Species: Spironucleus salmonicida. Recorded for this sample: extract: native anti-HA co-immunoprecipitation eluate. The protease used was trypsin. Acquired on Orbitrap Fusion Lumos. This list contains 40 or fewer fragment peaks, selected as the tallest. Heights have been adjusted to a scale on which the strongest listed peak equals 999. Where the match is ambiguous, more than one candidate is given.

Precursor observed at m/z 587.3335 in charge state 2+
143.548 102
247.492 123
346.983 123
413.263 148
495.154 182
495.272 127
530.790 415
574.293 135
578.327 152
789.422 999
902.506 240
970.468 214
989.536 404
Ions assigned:
mz,ion
574.293,y(5)
789.422,y(7) +SK
902.506,y(8) +I
989.536,y(9) +S
495.272,y(9) 2+
530.790,y(10) 2+ +A
578.327,precursor-H2O 2+
Candidate sequences:
1. LASISKNQQGK (confidence 99%)
Elemental formula: C49H88N16O17 | Mass error: +0.9 ppm | Matched intensity: 73% | Bonds covered: 5 of 10 | Organism: Spironucleus salmonicida